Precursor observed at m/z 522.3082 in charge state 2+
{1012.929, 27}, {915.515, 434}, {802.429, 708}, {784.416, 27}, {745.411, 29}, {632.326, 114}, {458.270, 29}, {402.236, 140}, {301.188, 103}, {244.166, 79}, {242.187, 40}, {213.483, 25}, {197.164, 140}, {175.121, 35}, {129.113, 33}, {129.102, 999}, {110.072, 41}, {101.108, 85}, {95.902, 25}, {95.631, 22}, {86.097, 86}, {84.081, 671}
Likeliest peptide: KLPLGM[+15.9949]GRR
Probability correct: 85%
Mods: oxidation on M6 | Calculated mass: 1042.6070 Da | Bond coverage: 3 of 8 | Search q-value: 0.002 | Source protein: NAD(P)/FAD-dependent oxidoreductase (PWF71_16330, A0AAJ5VAU2) | Stretches of unproven order: P3-R8
Assignments:
{1012.929, 27} [?], {915.515, 434} [y8], {802.429, 708} [y7], {784.416, 27} [?], {745.411, 29} [?], {632.326, 114} [?], {458.270, 29} [y8++], {402.236, 140} [?], {301.188, 103} [?], {244.166, 79} [?], {242.187, 40} [b2], {213.483, 25} [?], {197.164, 140} [?], {175.121, 35} [y1], {129.113, 33} [immonium R], {129.102, 999} [?], {110.072, 41} [?], {101.108, 85} [a1], {95.902, 25} [?], {95.631, 22} [?], {86.097, 86} [immonium L/I], {84.081, 671} [immonium K-NH3]

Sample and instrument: Species: Microbacterium sp. Sample conditions: strain: Viu2A. Cleavage enzyme: trypsin. The instrument was Q Exactive HF.